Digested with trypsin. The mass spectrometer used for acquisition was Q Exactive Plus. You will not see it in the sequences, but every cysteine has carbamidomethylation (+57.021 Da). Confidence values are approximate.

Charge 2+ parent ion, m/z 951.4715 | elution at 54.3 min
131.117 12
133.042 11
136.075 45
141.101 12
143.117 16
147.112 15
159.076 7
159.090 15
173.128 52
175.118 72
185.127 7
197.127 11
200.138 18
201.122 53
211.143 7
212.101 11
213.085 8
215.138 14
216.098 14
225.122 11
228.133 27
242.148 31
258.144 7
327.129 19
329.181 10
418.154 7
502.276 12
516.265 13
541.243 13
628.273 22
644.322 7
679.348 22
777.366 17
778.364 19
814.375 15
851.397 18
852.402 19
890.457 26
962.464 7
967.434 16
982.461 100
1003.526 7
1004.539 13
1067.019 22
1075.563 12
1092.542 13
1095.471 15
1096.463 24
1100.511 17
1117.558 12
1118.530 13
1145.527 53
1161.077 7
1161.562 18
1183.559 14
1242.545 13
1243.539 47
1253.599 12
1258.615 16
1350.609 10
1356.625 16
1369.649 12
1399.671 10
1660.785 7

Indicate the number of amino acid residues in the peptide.
The peptide is 17 residues long.

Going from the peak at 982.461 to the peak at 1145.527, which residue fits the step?
With a residue mass of 163.063, tyrosine (Y) matches the gap of 163.066.

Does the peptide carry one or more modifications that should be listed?
No, there is none to report.

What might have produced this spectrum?
IQSSDLLYPASVSCYAK (0.99)

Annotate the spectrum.
mz,ion
147.112,y1
541.243,y4
628.273,y5
814.375,y7
982.461,y9
1145.527,y10
1258.615,y11
1660.785,y15
242.148,b2
329.181,b3
644.322,b6
200.138,y2-H2O
201.122,y2-NH3
778.364,y14-H2O²⁺
225.122,b2-NH3
258.144,int(ASV)
418.154,int(QSSD)
133.042,imm(C(cam))
136.075,imm(Y)

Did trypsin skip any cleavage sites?
None were missed.

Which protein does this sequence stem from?
non-specific serine/threonine protein kinase (PHATRDRAFT_8996, B7FPN1), residues 216 to 232.